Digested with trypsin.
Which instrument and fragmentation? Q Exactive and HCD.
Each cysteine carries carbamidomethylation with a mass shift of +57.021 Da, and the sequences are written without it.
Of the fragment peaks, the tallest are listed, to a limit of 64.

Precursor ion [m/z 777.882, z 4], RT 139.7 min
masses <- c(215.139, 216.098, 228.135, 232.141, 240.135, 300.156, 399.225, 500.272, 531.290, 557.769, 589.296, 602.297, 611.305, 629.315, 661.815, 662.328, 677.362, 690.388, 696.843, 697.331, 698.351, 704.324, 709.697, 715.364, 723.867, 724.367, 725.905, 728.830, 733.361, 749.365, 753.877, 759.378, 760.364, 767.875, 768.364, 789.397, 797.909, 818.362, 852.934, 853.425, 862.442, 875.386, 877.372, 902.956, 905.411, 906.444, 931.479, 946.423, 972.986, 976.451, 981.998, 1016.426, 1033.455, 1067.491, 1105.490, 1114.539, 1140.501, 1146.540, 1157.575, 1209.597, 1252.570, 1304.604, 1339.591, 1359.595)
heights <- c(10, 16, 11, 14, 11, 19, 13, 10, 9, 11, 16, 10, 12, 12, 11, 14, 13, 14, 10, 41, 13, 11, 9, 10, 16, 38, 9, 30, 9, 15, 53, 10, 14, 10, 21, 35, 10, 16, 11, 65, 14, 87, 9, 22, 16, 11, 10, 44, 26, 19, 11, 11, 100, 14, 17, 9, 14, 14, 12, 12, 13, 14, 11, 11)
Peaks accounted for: y2 +GR (232.141) | y5 +EEV (589.296) | y6 +D (704.324) | y7 +N (818.362) | y8 +G (875.386) | y9 +A (946.423) | y10 +S (1033.455) | y11 +I (1146.540) | y13 +GT (1304.604) | b12++ (661.815) | b13++ +A (697.331) | b14++ +I (753.877) | b15++ +A (789.397) | b16++ +Q (853.425) | b17++ +V (902.956) | b18++ +G (931.479) | b19++ +T (981.998) | y10-NH3 (1016.426) | b19-H2O++ (972.986) | a2 (215.139) | SAG internal (216.098) | QV internal (228.135) | N[Deamidated]AI internal (300.156)
Call: IEEHAKPISDSN[Deamidated]AIAQVGTISAGNDEEVGR [moderate, 80%]
Precursor neutral mass: 3107.499 Da